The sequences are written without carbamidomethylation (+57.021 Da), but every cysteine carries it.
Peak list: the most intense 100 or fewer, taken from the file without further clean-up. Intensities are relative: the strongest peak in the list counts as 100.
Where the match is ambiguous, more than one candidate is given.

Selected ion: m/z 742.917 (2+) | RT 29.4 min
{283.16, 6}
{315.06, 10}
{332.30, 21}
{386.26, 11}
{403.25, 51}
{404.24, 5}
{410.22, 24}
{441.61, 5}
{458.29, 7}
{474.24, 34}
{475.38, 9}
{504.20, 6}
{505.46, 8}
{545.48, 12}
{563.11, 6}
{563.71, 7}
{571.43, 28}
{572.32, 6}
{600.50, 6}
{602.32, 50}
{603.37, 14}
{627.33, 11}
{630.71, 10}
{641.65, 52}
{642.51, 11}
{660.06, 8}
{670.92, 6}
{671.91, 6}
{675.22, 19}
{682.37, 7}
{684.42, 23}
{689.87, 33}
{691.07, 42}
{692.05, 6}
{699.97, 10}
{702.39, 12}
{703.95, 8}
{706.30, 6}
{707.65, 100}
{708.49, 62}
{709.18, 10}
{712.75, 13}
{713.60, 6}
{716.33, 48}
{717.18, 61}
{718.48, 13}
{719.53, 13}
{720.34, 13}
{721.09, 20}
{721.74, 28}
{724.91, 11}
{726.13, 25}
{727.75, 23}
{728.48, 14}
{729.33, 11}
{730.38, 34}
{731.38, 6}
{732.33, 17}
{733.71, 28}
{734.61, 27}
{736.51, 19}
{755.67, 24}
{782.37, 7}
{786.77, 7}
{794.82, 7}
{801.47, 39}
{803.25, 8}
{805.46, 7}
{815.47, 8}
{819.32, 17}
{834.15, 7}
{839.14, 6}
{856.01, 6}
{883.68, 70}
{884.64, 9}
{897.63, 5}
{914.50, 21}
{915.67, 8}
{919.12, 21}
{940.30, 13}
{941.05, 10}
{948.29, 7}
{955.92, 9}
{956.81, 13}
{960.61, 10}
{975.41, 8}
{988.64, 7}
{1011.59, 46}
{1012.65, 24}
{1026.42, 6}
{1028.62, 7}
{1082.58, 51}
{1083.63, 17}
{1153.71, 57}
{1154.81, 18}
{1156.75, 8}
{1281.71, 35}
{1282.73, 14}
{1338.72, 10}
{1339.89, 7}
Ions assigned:
  707.65 y15++
  1153.71 b13
  1082.58 b12
  403.25 y4
  602.32 y7
  1011.59 b11
  801.47 y9
  1281.71 b14
  730.38 y8
  474.24 y5
  571.43 b6
  1012.65 b11 isotope
  684.42 b7
  332.30 y3
  914.50 y10
  1154.81 b13 isotope
  1083.63 b12 isotope
  603.37 y7 isotope
  1282.73 b14 isotope
  386.26 y4-NH3
  1338.72 b15
  475.38 y5 isotope
  915.67 y10 isotope
  1339.89 b15 isotope
  458.29 b5
  731.38 y8 isotope
  572.32 b6 isotope
  404.24 y4 isotope
Peptide call: AIAAMIIAQGAAAQGK
Confidence: 0.99
Modifications: none
Chemical formula: C64H113N19O19S
Calculated mass: 1483.8181 Da
Matched intensity: 40%
Backbone bonds with an ion: 11 of 15
Order not shown by the fragments: I2-M5, G10-A11

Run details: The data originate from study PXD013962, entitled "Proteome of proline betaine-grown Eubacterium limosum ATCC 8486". Species of origin: Eubacterium limosum. Sample details: strain: ATCC 8486; material: cells; medium: defined medium with 50 mM proline betaine; treatment: growth substrate proline betaine. Digestion was done with trypsin. Which instrument? Orbitrap Fusion. The fragment scans are low resolution (about ±0.5 m/z).